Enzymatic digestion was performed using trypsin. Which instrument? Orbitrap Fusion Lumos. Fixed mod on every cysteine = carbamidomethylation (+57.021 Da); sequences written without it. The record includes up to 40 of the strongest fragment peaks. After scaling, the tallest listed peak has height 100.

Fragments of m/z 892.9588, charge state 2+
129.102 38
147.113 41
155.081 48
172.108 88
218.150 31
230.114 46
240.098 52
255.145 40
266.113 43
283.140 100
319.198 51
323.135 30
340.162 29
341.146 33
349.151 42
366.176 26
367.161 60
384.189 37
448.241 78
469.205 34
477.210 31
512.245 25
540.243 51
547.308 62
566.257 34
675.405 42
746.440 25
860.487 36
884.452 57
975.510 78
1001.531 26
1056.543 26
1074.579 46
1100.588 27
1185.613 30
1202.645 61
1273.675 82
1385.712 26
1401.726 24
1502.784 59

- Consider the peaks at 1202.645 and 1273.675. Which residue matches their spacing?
  The difference is 71.030, which corresponds to alanine (A), residue mass 71.037.

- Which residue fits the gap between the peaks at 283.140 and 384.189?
  Subtraction gives 101.049, which matches the residue mass of threonine (T) (101.048).

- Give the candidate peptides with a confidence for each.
    [Delta:H(2)C(2)]-QQTQAQVDNAKVETAK, very likely, 85%

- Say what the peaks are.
  y1-H2O = 129.102, y1 = 147.113, b1 = 155.081, y2 = 218.150, internal-QT = 230.114, a2 = 255.145, b2-NH3 = 266.113, b2 = 283.140, y3 = 319.198, b3-H2O = 366.176, b3-NH3 = 367.161, b3 = 384.189, y4 = 448.241, b4 = 512.245, y5 = 547.308, b5-NH3 = 566.257, y6 = 675.405, y7 = 746.440, y8 = 860.487, precursor-NH3++ = 884.452, y9 = 975.510, y10 = 1074.579, y11-NH3 = 1185.613, y11 = 1202.645, y12 = 1273.675, y13 = 1401.726, y14 = 1502.784

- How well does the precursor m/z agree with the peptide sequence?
  Calculated m/z: 892.9605; error: -1.9 ppm.

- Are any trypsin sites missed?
  Uncut after K11; total 1.